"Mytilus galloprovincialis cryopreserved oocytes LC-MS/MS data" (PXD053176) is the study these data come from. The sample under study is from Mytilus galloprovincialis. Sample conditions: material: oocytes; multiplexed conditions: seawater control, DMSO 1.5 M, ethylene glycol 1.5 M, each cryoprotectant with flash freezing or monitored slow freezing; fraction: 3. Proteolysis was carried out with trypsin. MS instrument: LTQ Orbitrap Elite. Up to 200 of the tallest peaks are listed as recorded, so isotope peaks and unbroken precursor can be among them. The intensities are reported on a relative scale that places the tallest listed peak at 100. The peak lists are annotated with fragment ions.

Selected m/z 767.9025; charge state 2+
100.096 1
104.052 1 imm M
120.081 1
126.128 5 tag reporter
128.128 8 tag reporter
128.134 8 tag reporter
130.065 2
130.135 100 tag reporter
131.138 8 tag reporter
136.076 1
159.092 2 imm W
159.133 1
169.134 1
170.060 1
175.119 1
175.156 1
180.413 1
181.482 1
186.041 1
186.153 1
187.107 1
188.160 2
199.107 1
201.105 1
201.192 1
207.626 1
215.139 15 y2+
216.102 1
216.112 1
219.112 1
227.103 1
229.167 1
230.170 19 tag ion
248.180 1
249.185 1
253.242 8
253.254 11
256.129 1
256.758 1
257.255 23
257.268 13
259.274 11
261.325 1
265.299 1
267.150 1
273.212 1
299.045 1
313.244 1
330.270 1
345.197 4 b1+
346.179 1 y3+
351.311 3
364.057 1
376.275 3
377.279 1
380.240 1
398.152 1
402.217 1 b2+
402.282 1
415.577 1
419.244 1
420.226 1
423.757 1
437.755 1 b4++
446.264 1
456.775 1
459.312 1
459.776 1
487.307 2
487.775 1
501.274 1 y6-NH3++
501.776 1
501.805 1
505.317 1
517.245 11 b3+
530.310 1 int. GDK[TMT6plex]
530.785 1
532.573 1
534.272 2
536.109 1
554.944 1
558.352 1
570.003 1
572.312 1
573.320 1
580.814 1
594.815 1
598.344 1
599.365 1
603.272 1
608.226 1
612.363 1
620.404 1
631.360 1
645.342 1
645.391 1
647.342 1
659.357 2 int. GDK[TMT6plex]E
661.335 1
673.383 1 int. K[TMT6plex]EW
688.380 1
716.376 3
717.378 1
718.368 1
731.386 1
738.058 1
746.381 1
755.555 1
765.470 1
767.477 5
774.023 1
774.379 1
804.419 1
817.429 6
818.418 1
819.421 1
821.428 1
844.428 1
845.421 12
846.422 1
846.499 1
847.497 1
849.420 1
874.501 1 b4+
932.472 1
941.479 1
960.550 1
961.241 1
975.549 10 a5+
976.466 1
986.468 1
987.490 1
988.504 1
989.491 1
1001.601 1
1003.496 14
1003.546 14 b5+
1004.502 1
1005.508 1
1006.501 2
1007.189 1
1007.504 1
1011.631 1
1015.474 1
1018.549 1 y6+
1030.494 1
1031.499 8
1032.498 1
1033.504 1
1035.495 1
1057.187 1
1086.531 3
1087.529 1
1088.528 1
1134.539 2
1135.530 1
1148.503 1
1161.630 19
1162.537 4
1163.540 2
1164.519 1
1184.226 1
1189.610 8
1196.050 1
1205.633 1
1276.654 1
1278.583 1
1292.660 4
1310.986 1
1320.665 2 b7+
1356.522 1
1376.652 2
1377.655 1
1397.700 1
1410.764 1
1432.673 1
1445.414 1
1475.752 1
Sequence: [TMT6plex]-DGDK[TMT6plex]EWMPV 98%
Modified residues: a TMT 6/10/11-plex tag on the N-terminus and a TMT 6/10/11-plex tag on K4
Molecular formula: C63[13C]8H109N13[15N]2O20S
Bonds covered: 7 of 8
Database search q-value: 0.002
Protein match: Small ribosomal subunit protein uS5 (MGAL_10B072750, A0A8B6HN22)
Protein's organism: Mytilus galloprovincialis
Measured neutral mass: 1533.790 Da
Peptide ends: one end was not made by the enzyme